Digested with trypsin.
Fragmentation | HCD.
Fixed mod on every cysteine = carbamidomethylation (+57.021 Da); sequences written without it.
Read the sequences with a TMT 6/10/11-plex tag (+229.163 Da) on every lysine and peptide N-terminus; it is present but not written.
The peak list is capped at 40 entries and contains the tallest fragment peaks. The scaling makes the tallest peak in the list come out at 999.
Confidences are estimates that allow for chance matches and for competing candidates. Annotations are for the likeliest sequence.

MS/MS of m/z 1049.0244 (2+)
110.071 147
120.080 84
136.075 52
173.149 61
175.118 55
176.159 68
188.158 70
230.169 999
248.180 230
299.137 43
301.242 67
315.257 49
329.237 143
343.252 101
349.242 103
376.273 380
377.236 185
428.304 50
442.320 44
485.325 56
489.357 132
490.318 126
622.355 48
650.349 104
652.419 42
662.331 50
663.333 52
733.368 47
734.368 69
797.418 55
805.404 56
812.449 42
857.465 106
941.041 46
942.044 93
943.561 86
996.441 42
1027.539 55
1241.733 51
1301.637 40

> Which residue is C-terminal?
That is lysine (K).

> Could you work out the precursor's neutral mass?
It is 2096.034 Da, since (m/z − 1.00728) × 2 gives that value.

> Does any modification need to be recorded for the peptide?
No modification to report.

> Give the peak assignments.
immonium F at 120.080 | immonium Y at 136.075 | cleaved tag at 230.169 | a1+ at 349.242 | y1+ at 376.273 | b1+ at 377.236 | y2+ at 489.357 | b2+ at 490.318 | a3+ at 622.355 | b3+ at 650.349 | y3+ at 652.419 | b4+ at 797.418 | y4+ at 812.449 | y7+ at 1027.539

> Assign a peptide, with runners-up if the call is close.
FLCFGSEGGTCYIK
Reliability: 0.99
Close rivals: none found

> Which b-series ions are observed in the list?
b1, b2, b3 and b4.

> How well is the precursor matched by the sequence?
A theoretical m/z of 1049.0311 puts the error at -6.4 ppm.

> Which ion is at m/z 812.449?
You are looking at y4+ at m/z 812.449, which corresponds to the last 4 residues (CYIK), charge 1+.

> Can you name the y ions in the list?
y1, y2, y3, y4 and y7.